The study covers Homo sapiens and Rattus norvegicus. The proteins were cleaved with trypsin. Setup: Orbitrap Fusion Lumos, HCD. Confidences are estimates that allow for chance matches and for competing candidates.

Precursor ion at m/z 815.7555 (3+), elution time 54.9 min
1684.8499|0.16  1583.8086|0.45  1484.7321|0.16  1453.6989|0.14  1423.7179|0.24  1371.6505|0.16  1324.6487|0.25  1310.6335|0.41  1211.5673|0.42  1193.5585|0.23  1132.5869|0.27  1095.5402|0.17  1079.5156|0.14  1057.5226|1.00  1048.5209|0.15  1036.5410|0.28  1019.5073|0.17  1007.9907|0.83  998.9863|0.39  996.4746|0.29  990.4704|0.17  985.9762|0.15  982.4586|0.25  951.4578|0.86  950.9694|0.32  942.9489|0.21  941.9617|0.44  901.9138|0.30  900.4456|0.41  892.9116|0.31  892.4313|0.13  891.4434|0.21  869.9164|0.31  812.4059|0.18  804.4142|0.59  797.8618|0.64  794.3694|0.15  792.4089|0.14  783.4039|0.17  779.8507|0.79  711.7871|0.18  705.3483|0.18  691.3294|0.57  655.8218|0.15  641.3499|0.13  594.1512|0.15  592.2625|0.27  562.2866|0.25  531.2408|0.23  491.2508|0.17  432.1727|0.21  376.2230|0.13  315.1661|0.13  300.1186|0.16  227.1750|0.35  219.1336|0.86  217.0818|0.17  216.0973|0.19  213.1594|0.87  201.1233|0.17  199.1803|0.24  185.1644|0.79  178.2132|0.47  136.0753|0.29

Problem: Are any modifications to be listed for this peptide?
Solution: No, none to report.

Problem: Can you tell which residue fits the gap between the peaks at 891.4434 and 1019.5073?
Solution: The peaks are 128.0639 apart, matching glutamine (Q) with residue mass 128.0586.

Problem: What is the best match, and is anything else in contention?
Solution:
1. VLYDAEISQIHQSVTDTNVILS - 0.99

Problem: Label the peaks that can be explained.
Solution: 136.0753 immonium Y; 185.1644 a2; 199.1803 internal-IL-CO; 201.1233 y2-H2O; 213.1594 b2; 216.0973 internal-SQ; 217.0818 internal-TD; 219.1336 y2; 227.1750 internal-IL; 315.1661 internal-QSV; 376.2230 b3; 432.1727 internal-TDTN; 491.2508 b4; 562.2866 b5; 691.3294 b6; 783.4039 b14-H2O++; 792.4089 b14++; 804.4142 b7; 891.4434 b8; 900.4456 b16++; 941.9617 b17-H2O++; 950.9694 b17++; 998.9863 b18-H2O++; 1007.9907 b18++; 1019.5073 b9; 1048.5209 b19-H2O++; 1057.5226 b19++; 1132.5869 b10; 1484.7321 b13; 1583.8086 b14; 1684.8499 b15

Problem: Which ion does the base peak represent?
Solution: At m/z 1057.5226: b19++, corresponding to the first 19 residues (VLYDAEISQIHQSVTDTNV), charge 2+.